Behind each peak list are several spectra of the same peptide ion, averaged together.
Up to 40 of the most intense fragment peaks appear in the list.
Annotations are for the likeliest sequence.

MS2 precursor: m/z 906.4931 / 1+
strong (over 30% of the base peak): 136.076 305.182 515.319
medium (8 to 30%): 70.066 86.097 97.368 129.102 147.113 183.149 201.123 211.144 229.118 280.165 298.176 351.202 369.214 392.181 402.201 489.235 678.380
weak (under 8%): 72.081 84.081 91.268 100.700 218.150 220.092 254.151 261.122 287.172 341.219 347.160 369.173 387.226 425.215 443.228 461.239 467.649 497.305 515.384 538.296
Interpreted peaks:
y1 +K: 147.113
y2 +A: 218.150
y3 +S: 305.182
y5 +PI: 515.319
y6 +Y: 678.380
b2 +DI: 229.118
b3 +Y: 392.181
b4 +P: 489.235
y1-H2O: 129.102
y3-H2O: 287.172
y5-H2O: 497.305
a2: 201.123
a4: 461.239
internal PI-CO: 183.149
internal PI: 211.144
internal YP: 261.122
internal PIS-H2O: 280.165
internal PIS: 298.176
internal PISA: 369.214
P immonium: 70.066
K-NH3 immonium: 84.081
L/I immonium: 86.097
Y immonium: 136.076
Interpretation: DIYPISAK, probability 0.99
Calculated mass: 905.4858 Da
Share of listed intensity explained: 86%
Cleavages seen: 6 of 7
From protein: LPS-assembly lipoprotein LptE (lptE, P0ADC1)
Location: 114-121
Protein's organism: Escherichia coli
Order taken from the database: D1-I2

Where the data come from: Sample: Escherichia coli. Frag. method: HCD.